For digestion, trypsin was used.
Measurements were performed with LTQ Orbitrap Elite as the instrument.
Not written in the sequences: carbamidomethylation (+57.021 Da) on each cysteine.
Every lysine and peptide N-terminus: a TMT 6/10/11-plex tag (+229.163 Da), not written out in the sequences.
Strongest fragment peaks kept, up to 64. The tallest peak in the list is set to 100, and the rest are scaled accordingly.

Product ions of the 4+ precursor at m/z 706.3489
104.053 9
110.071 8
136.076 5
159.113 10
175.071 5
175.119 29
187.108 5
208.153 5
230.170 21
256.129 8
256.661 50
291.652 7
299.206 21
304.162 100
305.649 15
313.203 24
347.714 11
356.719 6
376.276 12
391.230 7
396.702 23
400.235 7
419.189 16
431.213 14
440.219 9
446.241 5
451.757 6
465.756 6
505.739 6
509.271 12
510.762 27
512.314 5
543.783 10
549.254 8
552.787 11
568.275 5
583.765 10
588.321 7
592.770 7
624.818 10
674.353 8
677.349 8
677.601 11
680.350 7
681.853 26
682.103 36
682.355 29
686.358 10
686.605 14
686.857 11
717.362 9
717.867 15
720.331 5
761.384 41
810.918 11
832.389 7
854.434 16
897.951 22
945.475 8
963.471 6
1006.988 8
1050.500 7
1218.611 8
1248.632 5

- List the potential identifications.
  RGS(ph)ISSMSSVSSVLDEKDDER [0.99]

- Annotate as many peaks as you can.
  {"Imm-M": 104.053, "internal-SV-CO": 159.113, "internal-SS": 175.071, "y(1)": 175.119, "internal-SV": 187.108, "intact tag": 230.170, "b(3)-H3PO4^2+": 256.661, "y(2)": 304.162, "b(3)^2+": 305.649, "b(4)-H3PO4^2+": 313.203, "b(5)-H3PO4^2+": 356.719, "b(5)-H2O^2+": 396.702, "b(6)-H3PO4^2+": 400.235, "y(3)": 419.189, "b(6)-H2O^2+": 440.219, "y(5)^2+": 446.241, "b(7)-H3PO4^2+": 465.756, "b(7)-H2O^2+": 505.739, "b(8)-H3PO4^2+": 509.271, "y(6)^2+": 510.762, "b(3)-H3PO4": 512.314, "b(8)-H2O^2+": 549.254, "b(9)-H3PO4^2+": 552.787, "y(7)^2+": 568.275, "internal-KDD": 588.321, "b(9)-H2O^2+": 592.770, "y(8)^2+": 624.818, "y(9)^2+": 674.353, "prec-H3PO4^4+": 681.853, "prec-H3PO4^4+ isotope": 682.103, "prec-H3PO4^4+ 2nd isotope": 682.355, "internal-DEKD": 717.362, "y(10)^2+": 717.867, "y(11)^2+": 761.384, "y(12)^2+": 810.918, "y(13)^2+": 854.434, "y(14)^2+": 897.951, "y(15)^2+": 963.471, "y(16)^2+": 1006.988, "y(17)^2+": 1050.500, "y(8)": 1248.632}